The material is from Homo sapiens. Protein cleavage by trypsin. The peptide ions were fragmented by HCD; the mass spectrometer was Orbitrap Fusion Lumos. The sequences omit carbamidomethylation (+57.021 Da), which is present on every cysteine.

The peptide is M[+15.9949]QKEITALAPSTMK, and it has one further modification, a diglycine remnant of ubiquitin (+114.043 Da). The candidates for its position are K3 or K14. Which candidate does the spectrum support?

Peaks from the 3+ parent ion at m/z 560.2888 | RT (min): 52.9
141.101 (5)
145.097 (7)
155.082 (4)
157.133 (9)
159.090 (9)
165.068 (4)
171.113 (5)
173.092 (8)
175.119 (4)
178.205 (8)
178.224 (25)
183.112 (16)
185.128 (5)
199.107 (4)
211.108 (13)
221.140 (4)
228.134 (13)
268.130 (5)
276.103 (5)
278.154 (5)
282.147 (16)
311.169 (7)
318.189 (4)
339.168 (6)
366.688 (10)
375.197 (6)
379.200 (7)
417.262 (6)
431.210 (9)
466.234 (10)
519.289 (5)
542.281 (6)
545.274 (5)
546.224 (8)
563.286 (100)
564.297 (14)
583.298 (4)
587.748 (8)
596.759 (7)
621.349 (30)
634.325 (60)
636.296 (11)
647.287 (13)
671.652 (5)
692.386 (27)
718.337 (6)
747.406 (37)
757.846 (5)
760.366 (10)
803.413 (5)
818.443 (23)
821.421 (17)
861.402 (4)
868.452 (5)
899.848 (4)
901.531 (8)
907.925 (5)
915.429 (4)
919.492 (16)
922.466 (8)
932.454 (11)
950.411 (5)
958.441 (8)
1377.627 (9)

Assigned site K3: M[+15.9949]QK[+114.0429]EITALAPSTMK. There is a fit between y5 at 563.286, y6 at 634.325 and y7 at 747.406 and K3, and none between y5 at 563.286, y6 at 634.325 and y7 at 747.406 and K14.

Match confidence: 0.99
Peak annotations:
- y5, 563.286
- y6, 634.325
- y7, 747.406
- y8, 818.443
- y9, 919.492
- y5^2+, 282.147
- b4, 647.287
- b7, 932.454
- y4, 466.234
- b5, 760.366
- internal-AL-CO, 157.133
- b6^2+, 431.210
- internal-TA, 173.092
- internal-TA-CO, 145.097
- y3, 379.200
- b7-CH4SO, 868.452
- internal-AL, 185.128
- y5-H2O, 545.274
- b2, 276.103
- y2, 278.154
- b6, 861.402
- b7-NH3, 915.429
- internal-TA-H2O, 155.082